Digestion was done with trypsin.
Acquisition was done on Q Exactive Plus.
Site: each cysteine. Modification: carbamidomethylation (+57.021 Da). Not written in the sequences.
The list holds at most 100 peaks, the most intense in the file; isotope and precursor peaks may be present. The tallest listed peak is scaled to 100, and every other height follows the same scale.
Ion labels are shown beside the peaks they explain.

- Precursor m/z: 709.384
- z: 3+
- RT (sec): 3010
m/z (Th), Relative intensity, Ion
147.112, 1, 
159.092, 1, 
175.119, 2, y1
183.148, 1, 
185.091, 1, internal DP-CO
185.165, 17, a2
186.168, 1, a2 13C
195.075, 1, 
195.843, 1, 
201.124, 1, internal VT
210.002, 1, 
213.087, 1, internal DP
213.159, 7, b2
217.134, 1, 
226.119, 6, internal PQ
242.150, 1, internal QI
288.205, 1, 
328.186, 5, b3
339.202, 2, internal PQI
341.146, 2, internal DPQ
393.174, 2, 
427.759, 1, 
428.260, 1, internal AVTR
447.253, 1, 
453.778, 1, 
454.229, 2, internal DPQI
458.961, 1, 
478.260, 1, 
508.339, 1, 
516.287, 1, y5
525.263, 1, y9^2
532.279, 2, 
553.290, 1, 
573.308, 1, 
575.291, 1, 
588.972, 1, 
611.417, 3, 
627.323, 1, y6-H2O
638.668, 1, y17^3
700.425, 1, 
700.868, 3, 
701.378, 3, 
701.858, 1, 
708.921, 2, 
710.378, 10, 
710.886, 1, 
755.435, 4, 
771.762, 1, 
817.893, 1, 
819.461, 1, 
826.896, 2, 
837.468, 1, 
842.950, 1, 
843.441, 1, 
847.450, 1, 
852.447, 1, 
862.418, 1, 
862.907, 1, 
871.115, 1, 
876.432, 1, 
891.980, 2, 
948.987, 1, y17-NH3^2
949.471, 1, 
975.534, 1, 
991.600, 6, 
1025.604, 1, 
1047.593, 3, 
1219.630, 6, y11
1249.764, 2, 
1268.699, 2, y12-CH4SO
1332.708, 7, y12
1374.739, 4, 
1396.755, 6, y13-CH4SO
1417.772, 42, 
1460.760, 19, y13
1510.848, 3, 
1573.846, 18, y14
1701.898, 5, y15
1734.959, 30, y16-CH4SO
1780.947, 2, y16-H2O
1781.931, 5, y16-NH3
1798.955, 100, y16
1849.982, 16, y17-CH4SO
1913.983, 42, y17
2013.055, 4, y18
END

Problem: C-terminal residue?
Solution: R, that is, arginine.

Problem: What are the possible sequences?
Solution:
#1 LVDPQIQLAVTRM[+15.9949]ENAVGR: 99%